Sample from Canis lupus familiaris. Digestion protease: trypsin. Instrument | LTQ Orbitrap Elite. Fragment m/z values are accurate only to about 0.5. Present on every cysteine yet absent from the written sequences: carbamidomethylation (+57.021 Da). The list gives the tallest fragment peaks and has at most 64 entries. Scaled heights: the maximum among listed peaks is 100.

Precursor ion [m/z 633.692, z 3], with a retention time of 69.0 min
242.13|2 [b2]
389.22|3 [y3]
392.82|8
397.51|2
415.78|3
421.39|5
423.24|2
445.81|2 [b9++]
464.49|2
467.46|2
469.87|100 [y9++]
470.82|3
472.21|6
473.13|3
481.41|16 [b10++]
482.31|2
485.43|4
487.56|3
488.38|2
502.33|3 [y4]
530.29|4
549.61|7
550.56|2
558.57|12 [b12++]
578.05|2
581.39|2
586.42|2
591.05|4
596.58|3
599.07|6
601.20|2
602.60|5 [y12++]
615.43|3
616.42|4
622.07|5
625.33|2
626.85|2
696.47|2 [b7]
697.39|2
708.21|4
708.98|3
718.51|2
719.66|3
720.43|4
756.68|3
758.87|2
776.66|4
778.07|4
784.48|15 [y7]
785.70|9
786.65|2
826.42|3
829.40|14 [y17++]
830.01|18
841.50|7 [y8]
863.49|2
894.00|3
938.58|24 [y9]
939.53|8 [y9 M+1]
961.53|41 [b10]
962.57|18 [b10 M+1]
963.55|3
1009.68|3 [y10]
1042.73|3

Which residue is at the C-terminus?
It is arginine (R).

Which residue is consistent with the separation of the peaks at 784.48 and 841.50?
That is a gap of 57.02, so it matches glycine (G) (residue mass 57.02).

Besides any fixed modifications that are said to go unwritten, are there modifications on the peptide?
None to report.

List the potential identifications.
{"LQSRPGGPPAPGPGQLTLR": "very high"}

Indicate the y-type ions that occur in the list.
y3, y4, y7, y8, y9, y10, y12 and y17.

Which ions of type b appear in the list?
b2, b7, b9, b10 and b12.

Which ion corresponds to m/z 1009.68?
At m/z 1009.68 the ion is y10, which denotes the last 10 residues (APGPGQLTLR), charge 1+.

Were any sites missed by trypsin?
It has none.